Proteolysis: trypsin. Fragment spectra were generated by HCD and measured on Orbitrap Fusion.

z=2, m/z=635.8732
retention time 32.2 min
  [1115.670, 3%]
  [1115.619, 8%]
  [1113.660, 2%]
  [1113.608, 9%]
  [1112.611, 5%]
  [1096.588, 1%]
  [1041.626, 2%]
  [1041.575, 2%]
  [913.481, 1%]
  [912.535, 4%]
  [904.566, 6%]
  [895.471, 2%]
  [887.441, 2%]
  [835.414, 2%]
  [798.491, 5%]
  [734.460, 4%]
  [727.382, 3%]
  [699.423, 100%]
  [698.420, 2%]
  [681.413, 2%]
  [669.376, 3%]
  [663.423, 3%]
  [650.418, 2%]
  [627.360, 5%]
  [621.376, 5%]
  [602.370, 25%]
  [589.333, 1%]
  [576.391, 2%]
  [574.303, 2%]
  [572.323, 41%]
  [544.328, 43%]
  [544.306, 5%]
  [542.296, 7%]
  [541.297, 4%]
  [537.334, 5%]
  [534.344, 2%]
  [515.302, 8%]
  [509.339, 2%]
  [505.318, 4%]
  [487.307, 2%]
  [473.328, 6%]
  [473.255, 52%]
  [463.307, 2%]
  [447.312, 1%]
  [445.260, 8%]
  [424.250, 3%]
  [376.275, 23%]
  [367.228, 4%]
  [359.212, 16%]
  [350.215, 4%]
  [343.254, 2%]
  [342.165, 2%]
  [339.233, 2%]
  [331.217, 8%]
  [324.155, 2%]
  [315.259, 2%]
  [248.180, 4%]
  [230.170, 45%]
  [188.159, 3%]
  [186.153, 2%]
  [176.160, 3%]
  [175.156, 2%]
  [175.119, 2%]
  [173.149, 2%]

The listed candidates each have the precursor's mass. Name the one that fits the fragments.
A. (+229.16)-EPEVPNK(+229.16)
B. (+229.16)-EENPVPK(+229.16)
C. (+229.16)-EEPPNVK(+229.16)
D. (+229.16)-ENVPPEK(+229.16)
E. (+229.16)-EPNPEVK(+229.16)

D, (+229.16)-ENVPPEK(+229.16). Matched b and y fragment ions: 4 for A, 5 for B, 4 for C, 12 for D and 4 for E.

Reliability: 99%
Identified fragments: intact tag at 230.170, internal PPE at 324.155, a1 at 331.217, y4²⁺ at 350.215, b1 at 359.212, y1 at 376.275, a2 at 445.260, b2 at 473.255, y2-H2O at 487.307, y2 at 505.318, a3 at 544.328, b3 at 572.323, y3 at 602.370, parent-NH3²⁺ at 627.360, b4 at 669.376, y4-H2O at 681.413, y4 at 699.423, y5 at 798.491, b6 at 895.471, y6 at 912.535